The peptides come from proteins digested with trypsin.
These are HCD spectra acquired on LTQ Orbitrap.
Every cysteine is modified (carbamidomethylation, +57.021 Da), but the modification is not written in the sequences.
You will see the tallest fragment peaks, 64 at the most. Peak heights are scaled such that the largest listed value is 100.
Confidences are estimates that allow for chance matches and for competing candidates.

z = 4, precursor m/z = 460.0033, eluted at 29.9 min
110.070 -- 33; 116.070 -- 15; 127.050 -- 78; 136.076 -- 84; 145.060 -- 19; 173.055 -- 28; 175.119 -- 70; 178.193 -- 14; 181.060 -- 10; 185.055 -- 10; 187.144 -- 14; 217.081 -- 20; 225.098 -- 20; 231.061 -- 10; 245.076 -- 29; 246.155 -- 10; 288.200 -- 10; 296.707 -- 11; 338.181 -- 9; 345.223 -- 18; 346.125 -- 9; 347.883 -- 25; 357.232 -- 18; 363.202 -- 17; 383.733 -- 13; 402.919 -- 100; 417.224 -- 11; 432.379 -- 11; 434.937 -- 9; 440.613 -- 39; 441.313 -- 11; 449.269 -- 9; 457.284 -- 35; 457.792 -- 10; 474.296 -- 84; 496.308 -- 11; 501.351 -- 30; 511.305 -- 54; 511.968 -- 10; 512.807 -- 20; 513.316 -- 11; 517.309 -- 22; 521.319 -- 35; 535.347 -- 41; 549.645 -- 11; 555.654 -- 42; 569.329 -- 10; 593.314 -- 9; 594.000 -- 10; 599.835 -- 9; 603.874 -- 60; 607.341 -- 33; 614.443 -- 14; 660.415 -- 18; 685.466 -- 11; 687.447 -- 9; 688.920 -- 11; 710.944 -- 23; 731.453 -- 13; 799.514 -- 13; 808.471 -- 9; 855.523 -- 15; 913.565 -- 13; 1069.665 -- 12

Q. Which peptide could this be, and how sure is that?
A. GDDETLHK[Dimethyl]NNALK[Dimethyl]VAR (prob. 90%)

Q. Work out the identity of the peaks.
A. H immonium 110.070, a2 145.060, b2 173.055, y1 175.119, int DE-28 217.081, int DD 231.061, int DE 245.076, y2 246.155, y3 345.223, int DET 346.125, y9^3+ 357.232, y10^3+ 402.919, y11^3+ 440.613, y8^2+ 457.284, y12^3+ 474.296, y4 501.351, y13^3+ 517.309, int LHK[Dimethyl]N 521.319, y9^2+ 535.347, y14^3+ 555.654, y15^3+ 594.000, y10^2+ 603.874, y5 614.443, y11^2+ 660.415, y6 685.466, y12^2+ 710.944, y7 799.514, y8 913.565, y9 1069.665